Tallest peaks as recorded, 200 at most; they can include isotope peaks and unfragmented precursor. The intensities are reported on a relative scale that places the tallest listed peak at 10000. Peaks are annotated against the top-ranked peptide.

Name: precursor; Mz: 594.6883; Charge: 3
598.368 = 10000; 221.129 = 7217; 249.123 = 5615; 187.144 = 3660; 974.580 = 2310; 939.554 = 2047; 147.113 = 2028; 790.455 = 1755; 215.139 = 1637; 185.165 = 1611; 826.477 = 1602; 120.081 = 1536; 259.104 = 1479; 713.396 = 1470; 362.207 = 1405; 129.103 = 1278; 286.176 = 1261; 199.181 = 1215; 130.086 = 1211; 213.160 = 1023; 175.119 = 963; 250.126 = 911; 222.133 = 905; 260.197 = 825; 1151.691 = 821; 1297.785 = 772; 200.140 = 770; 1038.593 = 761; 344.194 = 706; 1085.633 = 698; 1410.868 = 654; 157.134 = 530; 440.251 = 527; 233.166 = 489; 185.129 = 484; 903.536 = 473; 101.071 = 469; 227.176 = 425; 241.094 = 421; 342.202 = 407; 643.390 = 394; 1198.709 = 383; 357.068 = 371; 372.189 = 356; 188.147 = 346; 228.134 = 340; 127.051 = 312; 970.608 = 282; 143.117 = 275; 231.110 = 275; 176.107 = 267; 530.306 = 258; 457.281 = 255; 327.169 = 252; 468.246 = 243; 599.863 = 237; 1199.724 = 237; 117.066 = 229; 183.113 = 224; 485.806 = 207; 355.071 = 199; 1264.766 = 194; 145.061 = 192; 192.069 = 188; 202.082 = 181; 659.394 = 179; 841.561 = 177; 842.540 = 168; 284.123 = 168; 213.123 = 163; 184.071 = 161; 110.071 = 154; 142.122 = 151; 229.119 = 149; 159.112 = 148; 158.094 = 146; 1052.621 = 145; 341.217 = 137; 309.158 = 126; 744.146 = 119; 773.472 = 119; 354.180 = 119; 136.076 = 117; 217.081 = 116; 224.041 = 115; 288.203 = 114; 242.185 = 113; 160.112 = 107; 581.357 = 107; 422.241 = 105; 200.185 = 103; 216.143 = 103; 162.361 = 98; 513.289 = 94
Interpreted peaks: 117.066 [a2], 127.051 [b2-H2O], 129.103 [y1-H2O], 130.086 [y1-NH3], 145.061 [b2], 147.113 [y1], 231.110 [a3], 241.094 [b3-H2O], 242.185 [y2-H2O], 259.104 [b3], 260.197 [y2], 344.194 [a4], 354.180 [b4-H2O], 372.189 [b4], 468.246 [b5-NH3], 485.806 [y9++], 599.863 [y11++], 841.561 [y8], 970.608 [y9], 1085.633 [y10], 1198.709 [y11], 1297.785 [y12], 1410.868 [y13]
Matches: {"GSNLLVLDEGIRGVVIK": "99%"}
Modifications: none | Chemical formula: C79H140N22O24 | Monoisotopic mass: 1781.0411 Da | Precursor mass error: +1.1 ppm | Bonds covered: 10 of 16 | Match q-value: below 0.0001 | From protein: UDP-N-acetylenolpyruvoylglucosamine reductase (murB, P18579) | Protein's organism: Bacillus subtilis | Order not fixed by the main ion series: G1-S2, G10-V15

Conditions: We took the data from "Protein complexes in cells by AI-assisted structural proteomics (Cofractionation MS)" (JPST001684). The biological material was derived from Bacillus subtilis subsp. subtilis str. 168. Recorded for this sample: strain: 168. The sample was digested using trypsin. Analysis was carried out on Q Exactive.